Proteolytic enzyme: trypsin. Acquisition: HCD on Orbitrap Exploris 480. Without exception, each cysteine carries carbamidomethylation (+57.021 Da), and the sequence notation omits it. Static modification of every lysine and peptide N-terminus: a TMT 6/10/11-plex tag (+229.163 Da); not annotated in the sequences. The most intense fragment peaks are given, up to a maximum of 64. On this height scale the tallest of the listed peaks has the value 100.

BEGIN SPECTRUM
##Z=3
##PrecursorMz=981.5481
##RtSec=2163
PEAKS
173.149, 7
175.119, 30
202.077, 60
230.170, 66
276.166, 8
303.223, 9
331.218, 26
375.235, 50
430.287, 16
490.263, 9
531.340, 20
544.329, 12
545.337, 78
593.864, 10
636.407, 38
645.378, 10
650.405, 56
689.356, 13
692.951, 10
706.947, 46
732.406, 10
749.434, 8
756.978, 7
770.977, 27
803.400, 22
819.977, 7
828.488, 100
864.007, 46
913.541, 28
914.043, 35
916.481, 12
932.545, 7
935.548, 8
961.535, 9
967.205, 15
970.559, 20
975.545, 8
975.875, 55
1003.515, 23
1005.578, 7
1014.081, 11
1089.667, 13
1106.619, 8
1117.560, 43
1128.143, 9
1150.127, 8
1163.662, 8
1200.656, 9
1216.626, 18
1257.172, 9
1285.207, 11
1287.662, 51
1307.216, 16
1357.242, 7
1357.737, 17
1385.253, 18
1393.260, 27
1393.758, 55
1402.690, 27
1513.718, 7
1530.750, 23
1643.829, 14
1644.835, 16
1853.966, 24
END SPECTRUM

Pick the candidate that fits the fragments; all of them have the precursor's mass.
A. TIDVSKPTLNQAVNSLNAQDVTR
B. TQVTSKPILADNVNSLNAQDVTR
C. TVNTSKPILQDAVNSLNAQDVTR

C.

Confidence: 99%
Ions assigned: {"175.119": "y1", "230.170": "intact tag", "276.166": "y2", "303.223": "a1", "331.218": "b1", "375.235": "y3", "430.287": "b2", "490.263": "y4", "544.329": "b3", "545.337": "b6^2+", "593.864": "b7^2+", "645.378": "b4", "650.405": "b8^2+", "689.356": "y6", "706.947": "b9^2+", "732.406": "b5", "770.977": "b10^2+", "803.400": "y7", "819.977": "b11-17^2+", "828.488": "b11^2+", "864.007": "b12^2+", "913.541": "b13^2+", "914.043": "b13^2+ iso1", "916.481": "y8", "970.559": "b14^2+", "975.545": "precursor-18^3+", "975.875": "precursor-17^3+", "1003.515": "y9", "1014.081": "b15^2+", "1089.667": "b6", "1117.560": "y10", "1216.626": "y11", "1257.172": "y21^2+", "1287.662": "y12", "1402.690": "y13", "1513.718": "y14-17", "1530.750": "y14", "1643.829": "y15", "1644.835": "y15 iso1", "1853.966": "y17"}